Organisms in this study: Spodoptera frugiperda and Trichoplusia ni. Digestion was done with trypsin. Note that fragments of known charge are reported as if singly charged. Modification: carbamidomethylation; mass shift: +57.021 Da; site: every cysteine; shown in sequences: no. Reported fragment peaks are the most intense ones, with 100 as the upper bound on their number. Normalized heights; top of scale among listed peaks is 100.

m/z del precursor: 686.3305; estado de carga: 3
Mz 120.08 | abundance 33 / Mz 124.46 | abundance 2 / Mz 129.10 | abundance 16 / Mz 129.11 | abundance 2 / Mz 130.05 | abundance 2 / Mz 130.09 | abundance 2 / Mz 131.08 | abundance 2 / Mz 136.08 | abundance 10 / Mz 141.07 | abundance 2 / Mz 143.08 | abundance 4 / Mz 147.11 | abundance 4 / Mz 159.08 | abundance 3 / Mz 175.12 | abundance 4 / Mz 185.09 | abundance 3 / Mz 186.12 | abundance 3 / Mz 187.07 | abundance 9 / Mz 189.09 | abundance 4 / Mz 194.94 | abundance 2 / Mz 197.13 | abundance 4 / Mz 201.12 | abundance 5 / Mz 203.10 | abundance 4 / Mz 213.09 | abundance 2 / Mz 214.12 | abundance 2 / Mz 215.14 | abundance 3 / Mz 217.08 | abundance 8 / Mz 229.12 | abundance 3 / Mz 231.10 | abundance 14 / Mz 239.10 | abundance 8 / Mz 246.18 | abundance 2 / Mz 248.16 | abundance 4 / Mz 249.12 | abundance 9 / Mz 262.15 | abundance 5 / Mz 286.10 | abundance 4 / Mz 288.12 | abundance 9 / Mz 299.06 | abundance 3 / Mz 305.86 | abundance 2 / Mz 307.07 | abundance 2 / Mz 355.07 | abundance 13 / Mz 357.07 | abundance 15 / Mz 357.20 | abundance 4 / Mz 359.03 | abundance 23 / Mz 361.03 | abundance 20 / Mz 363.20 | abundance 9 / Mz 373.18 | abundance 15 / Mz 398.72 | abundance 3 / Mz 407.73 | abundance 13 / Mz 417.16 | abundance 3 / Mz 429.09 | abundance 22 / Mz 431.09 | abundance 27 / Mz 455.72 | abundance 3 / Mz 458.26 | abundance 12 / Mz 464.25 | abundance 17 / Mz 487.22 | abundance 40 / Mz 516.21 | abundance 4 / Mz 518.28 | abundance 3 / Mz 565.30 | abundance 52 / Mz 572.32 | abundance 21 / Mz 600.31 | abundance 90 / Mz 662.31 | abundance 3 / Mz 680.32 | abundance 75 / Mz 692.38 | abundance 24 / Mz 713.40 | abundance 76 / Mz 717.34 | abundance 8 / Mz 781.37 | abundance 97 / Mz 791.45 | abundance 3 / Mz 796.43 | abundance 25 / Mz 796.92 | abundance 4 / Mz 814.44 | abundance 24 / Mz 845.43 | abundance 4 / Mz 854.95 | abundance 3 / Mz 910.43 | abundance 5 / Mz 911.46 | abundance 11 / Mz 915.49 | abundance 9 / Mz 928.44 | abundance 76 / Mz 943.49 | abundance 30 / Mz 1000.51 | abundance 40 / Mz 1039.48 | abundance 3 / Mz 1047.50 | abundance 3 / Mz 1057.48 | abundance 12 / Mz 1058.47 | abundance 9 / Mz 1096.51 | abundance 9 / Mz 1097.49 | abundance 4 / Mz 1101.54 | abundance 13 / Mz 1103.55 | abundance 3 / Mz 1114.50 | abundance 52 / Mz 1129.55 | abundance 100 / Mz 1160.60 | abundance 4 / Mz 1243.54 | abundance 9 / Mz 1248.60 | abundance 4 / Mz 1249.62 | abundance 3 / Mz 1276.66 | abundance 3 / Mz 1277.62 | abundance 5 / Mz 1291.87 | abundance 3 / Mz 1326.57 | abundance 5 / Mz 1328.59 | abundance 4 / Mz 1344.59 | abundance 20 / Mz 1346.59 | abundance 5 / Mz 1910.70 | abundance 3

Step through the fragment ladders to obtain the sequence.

A precursor at m/z 686.3305 with charge 3+ means a neutral mass of 2055.970 Da.

y-ion series, C-terminus onward, starting at 19.018 (water plus a proton):
y1 175.12: +156.10 = R
y2 262.15: +87.03 = S
y3 363.20: +101.05 = T
y4 464.25: +101.05 = T
y5 565.30: +101.05 = T
y6 680.32: +115.02 = D
y7 781.37: +101.05 = T
y8 928.44: +147.07 = F
y9 1057.48: +129.04 = E
y10 1114.50: +57.02 = G
y11 1243.54: +129.04 = E
y12 1344.59: +101.05 = T
How far from the last y ion to MH+? 712.39 = residues not identified by this step

The b ladder begins at 1.007 (a proton) and is read from the N-terminus:
b? 373.18: +372.17 = possibly W + W
b? 487.22: +114.04 = N
b? 600.31: +113.09 = L/I
b? 713.40: +113.09 = L/I
b? 814.44: +101.04 = T
b? 943.49: +129.05 = E
b? 1000.51: +57.02 = G
b? 1129.55: +129.04 = E

Combined: <372.17>NLLTEGEFTDTTTSR. These steps give only the mass of each gap. I and L are not distinguished.

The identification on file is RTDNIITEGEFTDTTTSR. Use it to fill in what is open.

- RTD: calculated 372.176, observed 372.17
Its calculated mass is 2055.971 Da, and the precursor gives 2055.970.

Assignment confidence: high, 99%
Annotated peaks: 1129.55 b10+, 781.37 y7+, 600.31 b5+, 713.40 b6+, 928.44 y8+, 680.32 y6+, 1114.50 y10+, 565.30 y5+, 487.22 b4+, 1000.51 b9+, 120.08 imm(F), 943.49 b8+, 796.43 b7-H2O+, 814.44 b7+, 572.32 a5+, 1344.59 y12+, 464.25 y4+, 373.18 b3+, 231.10 int. TE, 407.73 b7++, 1057.48 y9+, 249.12 int. FT, 187.07 int. EG, 1243.54 y11+, 288.12 int. TEG, 1096.51 y10-H2O+, 363.20 y3+, 915.49 a8+, 217.08 int. TD, 910.43 y8-H2O+, 1326.57 y12-H2O+, 262.15 y2+, 1097.49 y10-NH3+, 203.10 int. TT, 189.09 int. TS, 357.20 b6++, 175.12 y1+, 197.13 int. IT-H2O, 159.08 int. EG-CO, 662.31 y6-H2O+, 1039.48 y9-H2O+, 417.16 int. TEGE, 185.09 int. TT-H2O, 398.72 b7-H2O++, 215.14 int. IT, 455.72 y8-H2O++, 213.09 int. TE-H2O, 129.11 a1+